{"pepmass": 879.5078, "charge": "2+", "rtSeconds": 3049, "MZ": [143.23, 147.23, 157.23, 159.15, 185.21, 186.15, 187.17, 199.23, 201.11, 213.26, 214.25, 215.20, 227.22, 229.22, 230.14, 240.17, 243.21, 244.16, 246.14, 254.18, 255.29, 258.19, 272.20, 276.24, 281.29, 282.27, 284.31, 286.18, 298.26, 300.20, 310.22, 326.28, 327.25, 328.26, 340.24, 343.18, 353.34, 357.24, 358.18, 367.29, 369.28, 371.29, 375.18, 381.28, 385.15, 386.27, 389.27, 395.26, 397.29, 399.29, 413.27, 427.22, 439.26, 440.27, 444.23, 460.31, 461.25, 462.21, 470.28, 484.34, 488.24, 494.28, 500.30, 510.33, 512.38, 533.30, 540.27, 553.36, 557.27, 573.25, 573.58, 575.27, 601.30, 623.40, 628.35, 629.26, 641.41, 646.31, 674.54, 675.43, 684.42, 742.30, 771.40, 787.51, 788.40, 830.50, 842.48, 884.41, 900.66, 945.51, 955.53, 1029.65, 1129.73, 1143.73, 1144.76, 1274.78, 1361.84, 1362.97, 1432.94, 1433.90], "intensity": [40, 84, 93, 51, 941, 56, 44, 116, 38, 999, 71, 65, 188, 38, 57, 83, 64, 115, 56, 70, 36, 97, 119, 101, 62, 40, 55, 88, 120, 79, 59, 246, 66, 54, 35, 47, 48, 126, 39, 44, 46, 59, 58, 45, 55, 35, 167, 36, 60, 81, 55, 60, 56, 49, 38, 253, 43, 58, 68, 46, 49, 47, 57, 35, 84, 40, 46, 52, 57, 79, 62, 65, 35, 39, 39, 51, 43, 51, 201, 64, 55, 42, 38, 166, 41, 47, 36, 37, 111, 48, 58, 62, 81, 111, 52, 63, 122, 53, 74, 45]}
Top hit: VLLASMNELLTLALEK
Assignment confidence: near certain, 99%
Calculated mass: 1757.0009 Da
Bonds covered: 14 of 15
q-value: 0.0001
Protein: Heat shock protein 75 kDa, mitochondrial (LOC550968, A0A7M7RA97)
Organism: Apis mellifera
Observed mass: 1757.001 Da
Interpreted peaks: 147.23 (y1), 185.21 (a2), 213.26 (b2), 258.19 (y2-18), 276.24 (y2), 298.26 (a3), 326.28 (b3), 369.28 (a4), 371.29 (y3-18), 389.27 (y3), 397.29 (b4), 460.31 (y4), 461.25 (y4 iso1), 484.34 (b5), 573.58 (y5), 674.54 (y6), 675.43 (y6 iso1), 787.51 (y7), 788.40 (y7 iso1), 900.66 (y8), 1029.65 (y9), 1143.73 (y10), 1144.76 (y10 iso1), 1274.78 (y11), 1361.84 (y12), 1362.97 (y12 iso1), 1432.94 (y13), 1433.90 (y13 iso1)

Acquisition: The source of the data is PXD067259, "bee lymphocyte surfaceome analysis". Source organism: Apis mellifera. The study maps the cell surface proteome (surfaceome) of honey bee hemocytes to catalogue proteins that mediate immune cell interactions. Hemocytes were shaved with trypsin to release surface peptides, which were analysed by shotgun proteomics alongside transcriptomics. Recorded for this sample: material: hemocytes; extract: cell-surface tryptic shaving peptides. The sample was digested using trypsin. Setup: Orbitrap Exploris 240, HCD. Fragments were measured at unit resolution, so match them within 0.5 m/z.